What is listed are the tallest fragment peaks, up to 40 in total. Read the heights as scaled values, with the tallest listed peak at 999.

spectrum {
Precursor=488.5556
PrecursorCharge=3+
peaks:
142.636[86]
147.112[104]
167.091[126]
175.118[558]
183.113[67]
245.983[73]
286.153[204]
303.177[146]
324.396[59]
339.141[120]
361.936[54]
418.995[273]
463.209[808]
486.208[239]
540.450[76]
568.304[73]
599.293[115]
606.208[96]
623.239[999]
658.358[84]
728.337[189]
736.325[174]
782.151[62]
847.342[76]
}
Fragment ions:
m/z 175.12: y1
m/z 303.18: y2
m/z 463.21: y3
m/z 623.24: y4
m/z 736.33: y5
m/z 339.14: b3
m/z 486.21: b4
m/z 599.29: b5
m/z 728.34: b6
m/z 286.15: y2-NH3
m/z 606.21: y4-NH3
Top candidate: GSH[Carbamidomethyl]FIELC[Carbamidomethyl]C[Carbamidomethyl]QR (0.50) or [Carbamidomethyl]-GSHFIELC[Carbamidomethyl]C[Carbamidomethyl]QR (0.25) or none of these (0.25)
Observed mass: 1462.645 Da

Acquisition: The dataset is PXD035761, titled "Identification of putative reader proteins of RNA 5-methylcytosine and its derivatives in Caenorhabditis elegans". Species of origin: Caenorhabditis elegans. The sample: material: whole worm lysate, RNA bait pulldown; time: gravid adult; medium: NGM plates with E. coli HB101. The peptides result from digestion with trypsin. Analysis was carried out on Q Exactive. The software merged each recognised isotope cluster into one peak at charge 1.